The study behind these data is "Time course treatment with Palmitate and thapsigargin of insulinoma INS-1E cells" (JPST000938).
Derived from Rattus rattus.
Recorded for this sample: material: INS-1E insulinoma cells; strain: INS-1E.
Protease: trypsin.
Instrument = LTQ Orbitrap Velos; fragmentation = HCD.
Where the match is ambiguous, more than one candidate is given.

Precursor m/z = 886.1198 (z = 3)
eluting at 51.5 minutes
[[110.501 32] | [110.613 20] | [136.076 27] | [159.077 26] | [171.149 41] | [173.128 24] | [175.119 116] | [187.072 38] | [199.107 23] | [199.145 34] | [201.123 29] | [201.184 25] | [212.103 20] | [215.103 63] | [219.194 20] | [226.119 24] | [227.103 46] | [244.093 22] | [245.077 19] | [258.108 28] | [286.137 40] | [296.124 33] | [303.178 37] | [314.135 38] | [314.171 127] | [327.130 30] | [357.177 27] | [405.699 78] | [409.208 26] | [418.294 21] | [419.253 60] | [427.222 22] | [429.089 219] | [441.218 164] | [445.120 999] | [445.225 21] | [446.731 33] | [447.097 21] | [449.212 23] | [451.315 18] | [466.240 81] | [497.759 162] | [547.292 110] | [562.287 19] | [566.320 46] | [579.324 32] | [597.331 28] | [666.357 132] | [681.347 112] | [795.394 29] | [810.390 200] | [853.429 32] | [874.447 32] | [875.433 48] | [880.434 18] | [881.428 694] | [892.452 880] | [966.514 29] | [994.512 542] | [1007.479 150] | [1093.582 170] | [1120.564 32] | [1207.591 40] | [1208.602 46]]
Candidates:
#1 (itraq8)-NFDEAIVVDAASLDPESLYQR - near certain, 99%
PTMs: an iTRAQ 8-plex tag on the N-terminus; Theoretical neutral mass: 2655.3335 Da; Matched intensity: 67%; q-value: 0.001; Order not fixed by the main ion series: V8-A11
Peak annotations:
136.08 immonium Y
159.08 AS internal
171.15 VV-CO internal
173.13 SL-CO internal
175.12 y1
187.07 DA internal
199.11 PE-CO internal
199.15 VV internal
201.12 SL internal
215.10 VD internal
227.10 PE internal
245.08 DE internal
258.11 DAA internal
286.14 VDA internal
296.12 PES-H2O internal
303.18 y2
314.14 PES internal
314.17 EAI internal
357.18 VDAA internal
419.25 b1
427.22 PESL internal
446.73 y7++
449.21 y3-NH3
466.24 y3
566.32 b2
579.32 y4
666.36 y5
681.35 b3
795.39 y6
810.39 b4
853.43 a5
874.45 y7-H2O
875.43 y7-NH3
880.43 prec-NH3+++
881.43 b5
892.45 y7
966.51 a6
994.51 b6
1007.48 y8
1093.58 b7
1120.56 y9
1207.59 y10
1208.60 y10 isotope